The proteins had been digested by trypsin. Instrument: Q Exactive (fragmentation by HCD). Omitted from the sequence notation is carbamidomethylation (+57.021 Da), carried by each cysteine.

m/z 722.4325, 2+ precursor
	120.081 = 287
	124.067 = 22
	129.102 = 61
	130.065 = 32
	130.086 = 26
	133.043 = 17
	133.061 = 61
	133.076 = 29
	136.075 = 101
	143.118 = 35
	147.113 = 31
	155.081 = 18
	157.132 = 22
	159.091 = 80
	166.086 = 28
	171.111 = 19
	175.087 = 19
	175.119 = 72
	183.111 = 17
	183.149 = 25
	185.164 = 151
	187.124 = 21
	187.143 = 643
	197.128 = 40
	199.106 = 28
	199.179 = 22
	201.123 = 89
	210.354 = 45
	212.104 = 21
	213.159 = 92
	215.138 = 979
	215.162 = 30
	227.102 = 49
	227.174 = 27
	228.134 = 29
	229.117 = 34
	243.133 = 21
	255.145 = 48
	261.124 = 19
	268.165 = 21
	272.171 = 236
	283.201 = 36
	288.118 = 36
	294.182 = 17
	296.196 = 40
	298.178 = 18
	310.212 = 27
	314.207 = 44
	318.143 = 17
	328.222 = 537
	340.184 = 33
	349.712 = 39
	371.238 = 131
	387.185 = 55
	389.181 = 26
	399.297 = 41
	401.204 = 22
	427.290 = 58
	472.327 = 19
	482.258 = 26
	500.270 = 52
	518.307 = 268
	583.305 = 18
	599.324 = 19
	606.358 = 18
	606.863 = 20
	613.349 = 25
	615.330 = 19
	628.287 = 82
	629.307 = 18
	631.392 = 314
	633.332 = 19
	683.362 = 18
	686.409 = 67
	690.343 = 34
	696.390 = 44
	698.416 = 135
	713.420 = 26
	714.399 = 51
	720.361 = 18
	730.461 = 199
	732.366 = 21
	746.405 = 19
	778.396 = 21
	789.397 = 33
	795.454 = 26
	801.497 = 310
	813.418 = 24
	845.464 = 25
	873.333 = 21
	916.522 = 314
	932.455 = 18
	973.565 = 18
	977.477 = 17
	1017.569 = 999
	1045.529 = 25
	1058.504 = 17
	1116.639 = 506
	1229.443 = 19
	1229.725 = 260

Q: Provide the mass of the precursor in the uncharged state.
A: That works out to 1442.850 Da: (m/z − 1.00728) × 2.

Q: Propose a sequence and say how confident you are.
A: TLLVTDAVIFVPR 99%

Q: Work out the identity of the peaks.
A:
- 1017.569: y9
- 215.138: b2
- 187.143: a2
- 328.222: b3
- 1116.639: y10
- 916.522: y8
- 631.392: y5
- 801.497: y7
- 120.081: imm(F)
- 518.307: y4
- 1229.725: y11
- 272.171: y2
- 730.461: y6
- 185.164: int(LV-CO)
- 371.238: y3
- 213.159: int(LV)
- 201.123: int(VT)
- 175.119: y1
- 686.409: a7
- 427.290: b4
- 387.185: int(VTDA)
- 714.399: b7
- 255.145: y2-NH3
- 314.207: int(LVT)
- 696.390: b7-H2O
- 399.297: a4
- 197.128: b2-H2O
- 296.196: int(LVT-H2O)
- 288.118: int(TDA)
- 143.118: int(AV-CO)
- 227.174: int(LL)
- 310.212: b3-H2O
- 713.420: p-H2O 2+
- 795.454: b8-H2O
- 199.179: int(LL-CO)
- 606.863: y11-H2O 2+ iso1
- 171.111: int(AV)
- 606.358: y11-H2O 2+
- 183.111: int(VT-H2O)

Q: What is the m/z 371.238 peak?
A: What appears at m/z 371.238 is y3, namely the last 3 residues (VPR), charge 1+.

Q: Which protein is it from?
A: (thale cress) hypothetical protein (AT9943_LOCUS9770, A0A7G2EEM9), residues 251 to 263; it is shared, with other genes numbering 3.